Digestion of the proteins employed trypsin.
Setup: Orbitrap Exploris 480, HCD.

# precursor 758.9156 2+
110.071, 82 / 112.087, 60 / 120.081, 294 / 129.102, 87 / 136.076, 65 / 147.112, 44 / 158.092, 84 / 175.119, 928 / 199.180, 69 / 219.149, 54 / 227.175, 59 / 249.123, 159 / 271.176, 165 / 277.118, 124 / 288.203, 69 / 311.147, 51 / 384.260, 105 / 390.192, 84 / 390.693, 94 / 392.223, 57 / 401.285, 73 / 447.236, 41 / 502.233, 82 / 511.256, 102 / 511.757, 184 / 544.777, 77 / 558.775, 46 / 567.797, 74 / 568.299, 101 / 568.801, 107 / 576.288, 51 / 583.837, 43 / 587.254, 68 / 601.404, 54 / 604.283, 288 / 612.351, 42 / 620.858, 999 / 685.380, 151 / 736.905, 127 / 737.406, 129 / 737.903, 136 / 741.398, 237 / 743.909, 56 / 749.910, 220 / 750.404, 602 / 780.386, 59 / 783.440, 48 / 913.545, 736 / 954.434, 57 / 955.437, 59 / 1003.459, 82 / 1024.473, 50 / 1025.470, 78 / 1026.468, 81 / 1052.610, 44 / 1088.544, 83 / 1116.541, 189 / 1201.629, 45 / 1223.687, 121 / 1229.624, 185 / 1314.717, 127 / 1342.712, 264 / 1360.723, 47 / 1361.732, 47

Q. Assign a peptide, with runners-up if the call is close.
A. FEGNRPTNSILLR (prob. 99%)

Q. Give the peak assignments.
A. 175.119 y1; 288.203 y2; 401.285 y3; 601.404 y5; 913.545 y8; 620.858 y11++; 685.380 y12++; 277.118 b2; 604.283 b5; 1003.459 b9; 502.233 b9++; 1116.541 b10; 558.775 b10++; 1229.624 b11; 1342.712 b12; 158.092 y1-NH3; 271.176 y2-NH3; 384.260 y3-NH3; 1052.610 y9-NH3; 583.837 y10-NH3++; 1223.687 y11-NH3; 612.351 y11-NH3++; 587.254 b5-NH3; 249.123 a2; 576.288 a5; 1088.544 a10; 1201.629 a11; 1314.717 a12; 749.910 precursor-H2O++; 750.404 precursor-NH3++; 199.180 internal IL-CO; 227.175 internal IL; 112.087 imm(R-NH3); 120.081 imm(F)

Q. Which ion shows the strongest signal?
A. The ion y11++ gives the peak at m/z 620.858; it corresponds to the last 11 residues (GNRPTNSILLR), charge 2+.

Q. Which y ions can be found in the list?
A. y1, y2, y3, y5, y8, y11 and y12.